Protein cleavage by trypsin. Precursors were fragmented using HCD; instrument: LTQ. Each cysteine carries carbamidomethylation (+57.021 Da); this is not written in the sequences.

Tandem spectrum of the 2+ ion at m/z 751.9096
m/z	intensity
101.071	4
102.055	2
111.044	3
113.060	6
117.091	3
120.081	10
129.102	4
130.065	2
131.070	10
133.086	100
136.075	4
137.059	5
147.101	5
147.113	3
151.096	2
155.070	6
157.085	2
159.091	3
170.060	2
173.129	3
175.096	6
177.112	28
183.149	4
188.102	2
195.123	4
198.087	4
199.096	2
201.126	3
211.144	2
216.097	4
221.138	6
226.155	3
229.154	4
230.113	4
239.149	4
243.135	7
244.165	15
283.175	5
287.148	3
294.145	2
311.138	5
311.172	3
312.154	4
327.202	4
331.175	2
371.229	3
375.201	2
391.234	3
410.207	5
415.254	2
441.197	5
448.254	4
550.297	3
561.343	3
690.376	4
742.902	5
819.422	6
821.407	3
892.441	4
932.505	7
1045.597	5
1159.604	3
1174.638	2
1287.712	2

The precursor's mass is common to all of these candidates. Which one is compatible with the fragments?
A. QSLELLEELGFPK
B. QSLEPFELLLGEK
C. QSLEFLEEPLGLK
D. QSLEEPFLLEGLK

A
Count the b and y ions that match: 12 for A, 5 for B, 5 for C and 5 for D.

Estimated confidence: firm, 99%
Interpreted peaks:
- 101.071: a1
- 102.055: immonium E
- 120.081: immonium F
- 129.102: y1-H2O
- 147.113: y1
- 188.102: a2
- 198.087: b2-H2O
- 216.097: b2
- 226.155: y2-H2O
- 244.165: y2
- 311.172: b3-H2O
- 312.154: b3-NH3
- 391.234: y3
- 441.197: b4-NH3
- 448.254: y4
- 561.343: y5
- 690.376: y6
- 742.902: precursor-H2O²⁺
- 819.422: y7
- 932.505: y8
- 1045.597: y9
- 1174.638: y10
- 1287.712: y11